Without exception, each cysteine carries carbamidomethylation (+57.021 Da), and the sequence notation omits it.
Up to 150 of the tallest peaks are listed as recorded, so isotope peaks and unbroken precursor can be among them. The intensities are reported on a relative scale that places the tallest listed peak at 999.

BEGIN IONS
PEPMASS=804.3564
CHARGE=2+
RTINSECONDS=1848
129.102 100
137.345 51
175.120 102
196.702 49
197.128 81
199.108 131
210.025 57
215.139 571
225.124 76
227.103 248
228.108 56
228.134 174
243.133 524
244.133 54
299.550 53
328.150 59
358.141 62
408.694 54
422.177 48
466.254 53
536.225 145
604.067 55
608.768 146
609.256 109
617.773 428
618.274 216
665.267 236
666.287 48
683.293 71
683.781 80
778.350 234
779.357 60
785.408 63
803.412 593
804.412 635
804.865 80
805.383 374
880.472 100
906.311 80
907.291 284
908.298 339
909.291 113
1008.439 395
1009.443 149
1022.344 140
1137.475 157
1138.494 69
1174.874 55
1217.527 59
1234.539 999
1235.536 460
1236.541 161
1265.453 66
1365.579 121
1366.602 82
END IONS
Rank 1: EIMPETEIENCSR [99%]
Calculated mass: 1606.6967 Da
Precursor error: +1.0 ppm
Intensity explained: 60%
Cleavages seen: 9 of 12
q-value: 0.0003
Protein: NTE family protein RssA (rssA, P0AFR0)
Position in protein: 95-107
Assigned peaks:
y1: 175.12
internal PE-28: 199.11
a2: 215.14
b2-18: 225.12
internal PE: 227.10
internal PE M+1: 228.11
b2: 243.13
internal PET: 328.15
internal MPE: 358.14
y3: 422.18
y4: 536.23
y10-18^2: 608.77
y10-17^2: 609.26
y10^2: 617.77
y10^2 M+1: 618.27
y5: 665.27
y11^2: 683.29
y6: 778.35
y6 M+1: 779.36
y8: 1008.44
y8 M+1: 1009.44
y9: 1137.48
y10: 1234.54
y10 M+1: 1235.54
y10 M+2: 1236.54
y11: 1365.58

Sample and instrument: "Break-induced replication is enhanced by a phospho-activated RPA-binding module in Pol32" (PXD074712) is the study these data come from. Organisms in this study: Escherichia coli and Saccharomyces cerevisiae. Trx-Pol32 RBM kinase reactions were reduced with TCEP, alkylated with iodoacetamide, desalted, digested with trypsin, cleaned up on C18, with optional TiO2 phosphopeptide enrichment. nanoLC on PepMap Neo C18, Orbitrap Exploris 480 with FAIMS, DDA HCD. Recorded for this sample: material: recombinant Trx-Pol32 RBM (aa 248-264) fusion protein expressed in E. coli; treatment: in vitro kinase reaction with TAP-tagged Cdc7. Proteolysis: trypsin. Data were collected with HCD fragmentation on Orbitrap Exploris 480.